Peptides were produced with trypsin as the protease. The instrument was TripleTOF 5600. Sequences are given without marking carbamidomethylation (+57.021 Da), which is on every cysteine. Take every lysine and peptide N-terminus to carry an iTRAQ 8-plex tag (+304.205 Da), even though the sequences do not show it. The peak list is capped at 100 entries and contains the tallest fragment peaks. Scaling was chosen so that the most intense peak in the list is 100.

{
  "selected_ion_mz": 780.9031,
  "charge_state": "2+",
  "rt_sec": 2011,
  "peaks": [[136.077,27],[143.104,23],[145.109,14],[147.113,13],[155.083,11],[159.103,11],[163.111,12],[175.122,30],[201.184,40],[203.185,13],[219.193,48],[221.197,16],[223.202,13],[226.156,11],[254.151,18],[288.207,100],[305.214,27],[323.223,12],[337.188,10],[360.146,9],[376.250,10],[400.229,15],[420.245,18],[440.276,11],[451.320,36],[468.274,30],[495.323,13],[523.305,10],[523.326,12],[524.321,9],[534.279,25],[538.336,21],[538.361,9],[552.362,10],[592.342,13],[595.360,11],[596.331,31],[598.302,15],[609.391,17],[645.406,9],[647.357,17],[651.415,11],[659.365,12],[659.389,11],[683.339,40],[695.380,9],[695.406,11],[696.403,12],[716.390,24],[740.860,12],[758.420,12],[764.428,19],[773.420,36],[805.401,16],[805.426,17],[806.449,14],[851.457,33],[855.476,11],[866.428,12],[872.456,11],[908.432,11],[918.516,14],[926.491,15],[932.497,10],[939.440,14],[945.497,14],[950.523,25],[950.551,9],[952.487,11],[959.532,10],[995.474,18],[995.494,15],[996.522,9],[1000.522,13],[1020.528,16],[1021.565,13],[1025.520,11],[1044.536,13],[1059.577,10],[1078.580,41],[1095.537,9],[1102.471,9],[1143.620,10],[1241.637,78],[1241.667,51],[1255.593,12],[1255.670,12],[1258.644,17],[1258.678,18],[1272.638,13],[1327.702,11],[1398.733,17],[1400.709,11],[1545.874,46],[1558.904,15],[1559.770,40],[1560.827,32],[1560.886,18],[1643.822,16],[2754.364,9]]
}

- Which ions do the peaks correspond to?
  175.122 y1, 288.207 y2, 866.428 y7, 468.274 b1, 596.331 b2, 695.406 b3, 945.497 b5, 764.428 b4-H2O, 440.276 a1, 1560.827 precursor, 136.077 imm. Y, 305.214 cleaved tag

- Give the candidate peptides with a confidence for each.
  YQVSYNVDLR [90%]